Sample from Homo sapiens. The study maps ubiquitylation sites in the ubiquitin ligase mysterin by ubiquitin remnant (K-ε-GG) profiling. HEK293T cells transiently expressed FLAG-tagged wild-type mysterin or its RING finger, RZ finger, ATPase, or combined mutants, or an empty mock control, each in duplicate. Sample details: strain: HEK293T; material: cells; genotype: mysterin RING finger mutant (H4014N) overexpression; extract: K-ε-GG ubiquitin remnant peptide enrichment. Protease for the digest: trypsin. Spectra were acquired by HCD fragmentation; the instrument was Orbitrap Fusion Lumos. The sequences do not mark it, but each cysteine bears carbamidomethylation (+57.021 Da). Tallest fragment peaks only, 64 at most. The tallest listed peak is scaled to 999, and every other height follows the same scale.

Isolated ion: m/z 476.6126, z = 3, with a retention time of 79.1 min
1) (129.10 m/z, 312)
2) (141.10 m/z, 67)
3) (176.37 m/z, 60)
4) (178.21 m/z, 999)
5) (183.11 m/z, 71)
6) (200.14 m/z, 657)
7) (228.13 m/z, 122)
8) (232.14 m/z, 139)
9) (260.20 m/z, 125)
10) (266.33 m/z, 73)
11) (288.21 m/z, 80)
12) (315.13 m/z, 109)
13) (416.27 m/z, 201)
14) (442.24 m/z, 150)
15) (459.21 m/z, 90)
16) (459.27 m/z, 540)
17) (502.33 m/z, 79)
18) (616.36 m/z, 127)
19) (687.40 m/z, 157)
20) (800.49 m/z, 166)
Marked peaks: 260.20 is y2 +KL, 502.33 is y4 +EL, 616.36 is y5 +N, 687.40 is y6 +A, 800.49 is y7 +I, 228.13 is b2 +NI, 200.14 is a2, 315.13 is ANE internal
Candidate: NIASK(+114.04)IANELKL (very strong)
Mass error: +1.1 ppm
Intensity explained: 36%
Residues whose order the peaks leave open: N1-I2, A3-K5, E9-L10, K11-L12